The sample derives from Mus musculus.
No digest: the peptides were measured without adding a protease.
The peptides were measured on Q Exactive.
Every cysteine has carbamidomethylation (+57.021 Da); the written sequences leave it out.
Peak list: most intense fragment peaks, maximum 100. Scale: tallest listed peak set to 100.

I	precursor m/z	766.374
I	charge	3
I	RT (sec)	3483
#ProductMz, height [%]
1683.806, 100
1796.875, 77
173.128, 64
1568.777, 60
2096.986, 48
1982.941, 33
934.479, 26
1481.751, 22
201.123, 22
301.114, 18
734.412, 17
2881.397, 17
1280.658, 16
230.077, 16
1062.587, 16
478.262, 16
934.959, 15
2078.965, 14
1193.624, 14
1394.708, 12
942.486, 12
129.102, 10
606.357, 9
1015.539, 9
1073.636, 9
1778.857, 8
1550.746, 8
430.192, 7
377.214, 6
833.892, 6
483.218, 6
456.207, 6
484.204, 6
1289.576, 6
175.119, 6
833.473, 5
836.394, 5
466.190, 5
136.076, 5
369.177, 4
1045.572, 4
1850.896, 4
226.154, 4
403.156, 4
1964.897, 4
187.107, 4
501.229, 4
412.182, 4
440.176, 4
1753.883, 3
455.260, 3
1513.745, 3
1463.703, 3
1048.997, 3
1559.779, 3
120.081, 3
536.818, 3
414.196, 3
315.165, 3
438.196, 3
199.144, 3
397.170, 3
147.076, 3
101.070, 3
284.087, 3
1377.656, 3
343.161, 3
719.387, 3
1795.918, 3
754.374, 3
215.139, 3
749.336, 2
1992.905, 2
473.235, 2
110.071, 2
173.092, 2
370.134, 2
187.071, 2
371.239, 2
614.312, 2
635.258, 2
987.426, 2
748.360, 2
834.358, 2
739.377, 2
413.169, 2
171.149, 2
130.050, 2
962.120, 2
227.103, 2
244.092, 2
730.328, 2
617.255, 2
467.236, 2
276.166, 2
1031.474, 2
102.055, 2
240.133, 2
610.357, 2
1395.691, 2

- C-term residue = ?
  Arginine, symbol R.

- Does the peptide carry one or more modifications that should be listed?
  No modification to report.

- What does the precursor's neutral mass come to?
  (m/z − 1.00728) × 3 = 2296.100 Da.

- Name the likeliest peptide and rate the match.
  1) SLNDALDSSNSMQTVQKTTTR	confident

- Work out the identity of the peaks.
  101.070 Q immonium, 173.128 a2, 175.119 y1, 187.071 internal DA, 201.123 b2, 230.077 internal ND, 276.166 y2, 301.114 internal NDA, 315.165 b3, 343.161 internal LND, 377.214 y3, 412.182 b4-H2O, 413.169 b4-NH3, 414.196 internal LNDA, 430.192 b4, 473.235 a5, 478.262 y4, 483.218 b5-H2O, 484.204 b5-NH3, 501.229 b5, 606.357 y5, 614.312 b6, 734.412 y6, 833.892 y15-NH3++, 1045.572 y9-NH3, 1048.997 y19++, 1062.587 y9, 1193.624 y10, 1280.658 y11, 1394.708 y12, 1550.746 y14-H2O, 1568.777 y14, 1683.806 y15, 1778.857 y16-H2O, 1796.875 y16, 1850.896 y17-NH3, 1982.941 y18, 2078.965 y19-H2O, 2096.986 y19

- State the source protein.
  Keratin, type I cytoskeletal 18 (Krt18, P05784), residues 384 to 404.

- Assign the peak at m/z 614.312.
  The ion observed at m/z 614.312 is b6. It represents the first 6 residues (SLNDAL), charge 1+.

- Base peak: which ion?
  The identity of the m/z 1683.806 peak is y15: the last 15 residues (DSSNSMQTVQKTTTR), charge 1+.